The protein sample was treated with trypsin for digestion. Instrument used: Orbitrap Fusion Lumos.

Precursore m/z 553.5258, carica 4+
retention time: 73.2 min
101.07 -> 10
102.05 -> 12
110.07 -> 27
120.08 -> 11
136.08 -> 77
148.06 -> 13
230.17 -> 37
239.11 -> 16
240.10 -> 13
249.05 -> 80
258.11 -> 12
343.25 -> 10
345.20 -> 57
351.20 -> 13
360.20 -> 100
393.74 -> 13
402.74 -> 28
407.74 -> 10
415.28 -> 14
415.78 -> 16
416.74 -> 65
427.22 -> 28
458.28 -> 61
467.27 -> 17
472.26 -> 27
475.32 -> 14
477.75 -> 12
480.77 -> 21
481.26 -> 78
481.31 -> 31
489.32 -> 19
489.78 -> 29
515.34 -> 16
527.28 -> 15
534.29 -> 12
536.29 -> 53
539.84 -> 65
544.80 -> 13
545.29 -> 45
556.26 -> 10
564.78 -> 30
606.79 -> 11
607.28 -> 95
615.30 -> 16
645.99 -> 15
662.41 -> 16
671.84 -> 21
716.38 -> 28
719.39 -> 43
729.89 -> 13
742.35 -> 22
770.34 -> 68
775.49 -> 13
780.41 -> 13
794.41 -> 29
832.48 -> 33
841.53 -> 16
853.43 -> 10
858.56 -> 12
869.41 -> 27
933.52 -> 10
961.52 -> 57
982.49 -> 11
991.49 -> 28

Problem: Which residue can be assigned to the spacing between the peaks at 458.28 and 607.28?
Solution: The interval measures 149.00 and matches cysteine (C) with methylthio (MMTS) blocking, residue mass 149.00.

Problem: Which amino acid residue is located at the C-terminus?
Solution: Glutamate (E).

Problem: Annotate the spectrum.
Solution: y1 at 148.06 | y7 at 991.49 | y8++ at 564.78 | y9++ at 615.30 | y10++ at 671.84 | b1 at 345.20 | b2 at 458.28 | b3 at 607.28 | b4 at 770.34 | b5 at 869.41 | b6 at 982.49 | b13+++ at 645.99 | y2-H2O at 258.11 | y8-NH3++ at 556.26 | y9-NH3++ at 606.79 | a4 at 742.35 | immonium Q at 101.07 | immonium E at 102.05 | immonium H at 110.07 | immonium Y at 136.08 | cleaved tag at 230.17

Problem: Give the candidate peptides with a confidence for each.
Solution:
  [+229.1629]-N[+0.9840]IC[+45.9877]YVITHGDAK[+229.1629]DQE (prob. 99%)